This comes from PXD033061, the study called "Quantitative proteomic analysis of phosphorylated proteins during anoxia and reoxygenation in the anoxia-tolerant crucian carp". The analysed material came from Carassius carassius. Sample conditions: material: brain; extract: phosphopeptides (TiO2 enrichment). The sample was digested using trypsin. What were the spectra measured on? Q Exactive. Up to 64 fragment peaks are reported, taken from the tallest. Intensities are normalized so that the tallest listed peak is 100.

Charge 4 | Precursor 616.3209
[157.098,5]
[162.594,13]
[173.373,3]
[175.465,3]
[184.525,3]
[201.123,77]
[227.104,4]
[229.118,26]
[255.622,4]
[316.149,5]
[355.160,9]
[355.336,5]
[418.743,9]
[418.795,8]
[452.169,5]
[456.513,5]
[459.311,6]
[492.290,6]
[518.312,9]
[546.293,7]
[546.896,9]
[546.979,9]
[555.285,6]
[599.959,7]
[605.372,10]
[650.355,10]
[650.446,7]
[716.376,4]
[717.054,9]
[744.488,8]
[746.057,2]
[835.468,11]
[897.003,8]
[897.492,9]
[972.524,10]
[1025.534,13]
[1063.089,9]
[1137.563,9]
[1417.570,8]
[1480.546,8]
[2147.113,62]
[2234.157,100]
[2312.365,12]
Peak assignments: y4+ 492.290; y5+ +I 605.372; y7+ +TE 835.468; y8+ +H 972.524; y9++ +H 555.285; y17++ 1025.534; y18+ +P 2147.113; y18+++ 716.376; y19+ +S 2234.157; b2+ +DL 229.118; b3+ +S 316.149; y9-H2O++ 546.293; a2+ 201.123; internal PE 227.104; internal PEQ 355.160
Match: DLSPEQLDDVLKHHTEIVFAR, probability 0.90
Molecular formula: C109H172N30O35; Precursor mass error: -2.3 ppm; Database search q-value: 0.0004; Observed mass: 2461.254 Da